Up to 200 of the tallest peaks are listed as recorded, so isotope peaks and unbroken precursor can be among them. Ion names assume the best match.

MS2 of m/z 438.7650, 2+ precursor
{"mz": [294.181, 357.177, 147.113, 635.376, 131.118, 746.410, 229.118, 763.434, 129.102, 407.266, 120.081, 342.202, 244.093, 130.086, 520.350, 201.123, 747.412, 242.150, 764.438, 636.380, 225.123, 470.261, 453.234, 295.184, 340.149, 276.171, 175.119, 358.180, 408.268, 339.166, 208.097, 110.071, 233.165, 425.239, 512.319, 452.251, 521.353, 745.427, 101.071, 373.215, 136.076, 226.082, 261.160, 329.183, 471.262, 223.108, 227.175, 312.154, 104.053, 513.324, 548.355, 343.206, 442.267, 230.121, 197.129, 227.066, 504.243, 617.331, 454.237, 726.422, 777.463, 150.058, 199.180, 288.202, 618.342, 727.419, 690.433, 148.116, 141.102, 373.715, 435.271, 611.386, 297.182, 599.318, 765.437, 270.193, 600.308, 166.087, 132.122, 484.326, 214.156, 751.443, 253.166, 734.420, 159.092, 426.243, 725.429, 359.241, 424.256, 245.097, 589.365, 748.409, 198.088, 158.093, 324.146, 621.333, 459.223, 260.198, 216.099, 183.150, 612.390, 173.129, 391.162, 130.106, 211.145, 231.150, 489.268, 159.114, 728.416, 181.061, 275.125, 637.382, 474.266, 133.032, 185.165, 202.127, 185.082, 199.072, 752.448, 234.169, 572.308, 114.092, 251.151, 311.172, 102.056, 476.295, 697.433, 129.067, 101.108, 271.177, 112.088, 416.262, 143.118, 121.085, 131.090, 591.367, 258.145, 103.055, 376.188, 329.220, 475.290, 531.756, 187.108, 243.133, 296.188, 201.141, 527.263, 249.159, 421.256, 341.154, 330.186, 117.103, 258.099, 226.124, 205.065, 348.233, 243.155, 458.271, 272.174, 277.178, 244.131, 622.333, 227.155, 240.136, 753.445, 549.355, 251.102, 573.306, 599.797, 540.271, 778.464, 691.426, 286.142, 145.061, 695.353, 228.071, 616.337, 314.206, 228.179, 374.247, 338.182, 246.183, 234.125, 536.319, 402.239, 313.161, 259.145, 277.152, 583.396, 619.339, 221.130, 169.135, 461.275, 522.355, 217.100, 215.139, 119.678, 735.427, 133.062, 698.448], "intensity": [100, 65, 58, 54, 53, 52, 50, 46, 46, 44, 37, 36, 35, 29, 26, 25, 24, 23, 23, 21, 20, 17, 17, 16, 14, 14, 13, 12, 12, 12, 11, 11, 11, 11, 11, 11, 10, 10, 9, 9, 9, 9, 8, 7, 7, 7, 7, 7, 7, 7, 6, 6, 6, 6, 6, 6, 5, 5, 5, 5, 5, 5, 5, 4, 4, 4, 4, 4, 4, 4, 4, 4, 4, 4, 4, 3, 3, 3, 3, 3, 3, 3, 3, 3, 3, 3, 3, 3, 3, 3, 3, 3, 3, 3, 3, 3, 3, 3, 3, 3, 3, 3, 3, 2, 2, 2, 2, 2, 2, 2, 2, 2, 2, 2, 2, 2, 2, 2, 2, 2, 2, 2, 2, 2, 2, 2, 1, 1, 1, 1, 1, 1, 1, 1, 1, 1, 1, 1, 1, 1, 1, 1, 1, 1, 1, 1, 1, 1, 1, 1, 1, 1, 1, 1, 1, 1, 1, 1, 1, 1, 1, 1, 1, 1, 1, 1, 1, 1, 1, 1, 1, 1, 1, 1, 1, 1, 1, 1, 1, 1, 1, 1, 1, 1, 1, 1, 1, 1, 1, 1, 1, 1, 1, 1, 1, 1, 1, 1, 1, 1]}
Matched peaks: 101.071 = imm Q, 101.108 = imm K, 120.081 = imm F, 121.085 = imm F isotope, 129.102 = y1-H2O, 130.086 = y1-NH3, 130.106 = y1-H2O isotope, 131.090 = y1-NH3 isotope, 147.113 = y1, 148.116 = y1 isotope, 199.180 = int. IL-CO, 201.123 = int. DI-CO, 202.127 = int. DI-CO isotope, 214.156 = a2, 216.099 = int. QD-CO, 217.100 = int. QD-CO isotope, 225.123 = b2-NH3, 226.124 = b2-NH3 isotope, 227.175 = int. IL, 228.179 = int. IL isotope, 229.118 = int. DI, 230.121 = int. DI isotope, 233.165 = int. LF-CO, 234.169 = int. LF-CO isotope, 242.150 = b2, 243.155 = b2 isotope, 244.093 = int. QD, 245.097 = int. QD isotope, 261.160 = int. LF, 276.171 = y2-H2O, 277.152 = y2-NH3, 294.181 = y2, 295.184 = y2 isotope, 296.188 = y2 2nd isotope, 329.183 = a3, 330.186 = a3 isotope, 339.166 = b3-H2O, 340.149 = b3-NH3, 341.154 = b3-NH3 isotope, 342.202 = int. DIL, 343.206 = int. DIL isotope, 357.177 = b3, 358.180 = b3 isotope, 373.215 = y6-H2O²⁺, 373.715 = y6-H2O²⁺ isotope, 374.247 = int. ILF, 407.266 = y3, 408.268 = y3 isotope, 442.267 = a4, 452.251 = b4-H2O, 453.234 = b4-NH3, 454.237 = b4-NH3 isotope, 470.261 = b4, 471.262 = b4 isotope, 489.268 = int. DILF, 520.350 = y4, 521.353 = y4 isotope, 522.355 = y4 2nd isotope, 635.376 = y5, 636.380 = y5 isotope, 637.382 = y5 2nd isotope, 745.427 = y6-H2O, 746.410 = y6-NH3, 747.412 = y6-NH3 isotope, 748.409 = y6-NH3 2nd isotope, 763.434 = y6, 764.438 = y6 isotope, 765.437 = y6 2nd isotope
Assignment: IQDILFK 0.99
PTMs: none | Formula: C42H69N9O11 | Calculated mass: 875.5117 Da | Precursor mass error: +4.3 ppm | Matched intensity: 73% | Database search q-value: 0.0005 | Observed mass: 875.515 Da | Order not shown by the fragments: none

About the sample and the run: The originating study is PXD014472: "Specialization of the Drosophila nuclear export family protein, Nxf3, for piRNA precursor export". Taxon: Drosophila melanogaster. The study asks how piRNA precursors from dual-strand clusters in Drosophila ovaries are exported from the nucleus, and identifies Bootlegger and Nxf3 as required factors. Nxf3 was immunoprecipitated from wild-type ovaries and its co-purifying proteins were identified by mass spectrometry. Digestion protease: trypsin. MS2 spectra: HCD, acquired on Q Exactive HF.